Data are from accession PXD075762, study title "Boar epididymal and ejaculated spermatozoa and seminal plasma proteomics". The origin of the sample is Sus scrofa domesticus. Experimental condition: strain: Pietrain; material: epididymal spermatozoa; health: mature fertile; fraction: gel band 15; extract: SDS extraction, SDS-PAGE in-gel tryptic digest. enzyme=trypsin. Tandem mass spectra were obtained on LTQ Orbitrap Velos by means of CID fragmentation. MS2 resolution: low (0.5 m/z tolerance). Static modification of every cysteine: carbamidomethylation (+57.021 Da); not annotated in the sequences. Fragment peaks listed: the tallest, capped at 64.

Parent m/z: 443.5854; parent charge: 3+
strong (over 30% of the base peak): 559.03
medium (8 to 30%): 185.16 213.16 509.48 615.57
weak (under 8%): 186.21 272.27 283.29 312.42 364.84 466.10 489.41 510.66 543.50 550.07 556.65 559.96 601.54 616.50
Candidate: VLVSSDGKPLADK (confidence 99%)
Modified residues: none; Elemental formula: C58H101N15O20; Mass error: -0.3 ppm; Share of listed intensity explained: 89%; Bond coverage: 5 of 12; Precursor neutral mass: 1327.734 Da
Assignments:
* 185.16 = a2
* 213.16 = b2
* 364.84 = y7^2
* 466.10 = y9^2
* 509.48 = y10^2
* 559.03 = y11^2
* 615.57 = y12^2